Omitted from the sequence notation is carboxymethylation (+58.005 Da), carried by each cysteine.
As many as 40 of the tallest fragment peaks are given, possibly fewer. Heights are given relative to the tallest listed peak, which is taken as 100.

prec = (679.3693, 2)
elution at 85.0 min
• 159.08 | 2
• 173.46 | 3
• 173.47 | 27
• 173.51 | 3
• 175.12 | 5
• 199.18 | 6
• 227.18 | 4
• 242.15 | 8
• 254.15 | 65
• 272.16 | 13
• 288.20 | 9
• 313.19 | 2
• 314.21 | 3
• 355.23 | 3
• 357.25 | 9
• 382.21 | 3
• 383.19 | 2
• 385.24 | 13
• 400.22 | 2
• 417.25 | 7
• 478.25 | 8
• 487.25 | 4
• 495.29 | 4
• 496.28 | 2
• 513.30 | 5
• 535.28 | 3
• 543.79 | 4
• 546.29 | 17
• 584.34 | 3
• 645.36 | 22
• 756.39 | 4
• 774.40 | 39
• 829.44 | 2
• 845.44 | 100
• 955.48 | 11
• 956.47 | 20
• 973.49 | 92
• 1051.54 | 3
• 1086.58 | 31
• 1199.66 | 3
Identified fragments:
- b2, 159.08
- y1, 175.12
- LL-28 internal, 199.18
- LL internal, 227.18
- LQ internal, 242.15
- b3-18, 254.15
- b3, 272.16
- y2, 288.20
- LQA internal, 313.19
- SLL internal, 314.21
- LLQ internal, 355.23
- a4, 357.25
- b4, 385.24
- y3-17, 400.22
- y3, 417.25
- y8-18^2, 478.25
- y8^2, 487.25
- b5-18, 495.29
- b5-17, 496.28
- b5, 513.30
- y9-17^2, 535.28
- y9^2, 543.79
- y4, 546.29
- b6, 584.34
- y5, 645.36
- y6-18, 756.39
- y6, 774.40
- y7, 845.44
- y8-18, 955.48
- y8-17, 956.47
- y8, 973.49
- y9, 1086.58
- y10, 1199.66
Likeliest peptide: ASLLQAEVEELR
Est. probability: 0.99
Theoretical neutral mass: 1356.7249 Da
Precursor mass error: -0.6 ppm
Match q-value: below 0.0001
Observed mass: 1356.724 Da
Order not shown by the fragments: A1-S2

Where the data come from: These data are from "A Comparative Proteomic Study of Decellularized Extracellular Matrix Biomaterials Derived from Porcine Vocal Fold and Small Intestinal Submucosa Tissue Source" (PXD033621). Species of origin: Sus scrofa. Cleaved with trypsin. For these measurements the instrument was Orbitrap Fusion.